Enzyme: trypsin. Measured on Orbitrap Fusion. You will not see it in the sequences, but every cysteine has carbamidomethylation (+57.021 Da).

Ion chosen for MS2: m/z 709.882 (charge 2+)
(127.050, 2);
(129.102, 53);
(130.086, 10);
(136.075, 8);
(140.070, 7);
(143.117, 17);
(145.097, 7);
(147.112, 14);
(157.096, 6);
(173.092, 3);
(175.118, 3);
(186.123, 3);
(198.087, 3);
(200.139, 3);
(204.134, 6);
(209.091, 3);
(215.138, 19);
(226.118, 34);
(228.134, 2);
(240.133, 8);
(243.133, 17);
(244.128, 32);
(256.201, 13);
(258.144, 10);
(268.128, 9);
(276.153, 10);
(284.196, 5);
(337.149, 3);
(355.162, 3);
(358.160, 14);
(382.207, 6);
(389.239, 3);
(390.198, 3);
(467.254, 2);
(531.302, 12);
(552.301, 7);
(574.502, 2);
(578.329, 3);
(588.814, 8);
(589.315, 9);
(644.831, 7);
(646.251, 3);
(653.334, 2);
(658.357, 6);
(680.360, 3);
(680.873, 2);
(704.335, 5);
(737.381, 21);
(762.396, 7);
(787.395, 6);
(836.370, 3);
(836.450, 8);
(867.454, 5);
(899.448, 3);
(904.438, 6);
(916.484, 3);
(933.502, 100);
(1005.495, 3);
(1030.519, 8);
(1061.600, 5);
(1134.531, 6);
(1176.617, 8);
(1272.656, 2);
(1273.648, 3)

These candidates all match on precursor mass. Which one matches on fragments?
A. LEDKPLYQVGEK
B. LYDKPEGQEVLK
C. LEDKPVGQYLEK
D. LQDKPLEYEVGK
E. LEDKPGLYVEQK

C fits best.

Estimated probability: 99%
Peak assignments: 129.102 y1-H2O | 130.086 y1-NH3 | 136.075 Imm-Y | 147.112 y1 | 157.096 internal VG | 215.138 a2 | 243.133 b2 | 244.128 internal DK | 258.144 y2-H2O | 276.153 y2 | 358.160 b3 | 382.207 internal PVGQ | 389.239 y3 | 467.254 y8 2+ | 531.302 y9 2+ | 552.301 y4 | 588.814 y10 2+ | 589.315 y10 2+ M+1 | 653.334 y11 2+ | 658.357 internal PVGQYL | 680.360 y5 | 737.381 y6 | 836.450 y7 | 867.454 b8 | 933.502 y8 | 1030.519 b9 | 1061.600 y9 | 1176.617 y10